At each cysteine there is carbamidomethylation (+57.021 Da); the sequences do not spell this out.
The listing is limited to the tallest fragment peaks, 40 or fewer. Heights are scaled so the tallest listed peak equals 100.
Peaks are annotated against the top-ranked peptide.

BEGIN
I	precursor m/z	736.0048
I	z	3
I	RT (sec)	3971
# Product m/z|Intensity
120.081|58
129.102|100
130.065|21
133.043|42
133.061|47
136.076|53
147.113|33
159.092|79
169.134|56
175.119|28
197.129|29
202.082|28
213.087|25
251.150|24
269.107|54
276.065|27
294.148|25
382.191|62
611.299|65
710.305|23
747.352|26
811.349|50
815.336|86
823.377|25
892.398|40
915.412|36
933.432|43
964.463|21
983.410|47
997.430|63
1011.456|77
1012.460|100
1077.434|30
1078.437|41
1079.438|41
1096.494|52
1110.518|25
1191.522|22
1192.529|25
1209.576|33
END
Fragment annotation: 147.11 y1 | 294.15 y2 | 710.31 y6 | 811.35 y7 | 997.43 y8 | 1110.52 y9 | 251.15 b2 | 611.30 b5 | 823.38 b7 | 983.41 b8 | 1096.49 b9 | 1209.58 b10 | 129.10 y1-H2O | 747.35 y7-CH4SO | 933.43 y8-CH4SO | 133.04 C(cam) immonium | 159.09 W immonium
Possible sequences:
1) HLVTCPDCLLWTDDSVM(+15.99)K, probability 99%
Error: +1.0 ppm; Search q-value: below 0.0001; From protein: Apolipoprotein M (A0A8P4KDX2)

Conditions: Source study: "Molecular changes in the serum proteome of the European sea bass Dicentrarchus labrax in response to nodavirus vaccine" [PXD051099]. Organism of origin: Dicentrarchus labrax. The sample: material: blood serum. The digesting enzyme was trypsin. The mass spectrometer was Orbitrap Exploris 480.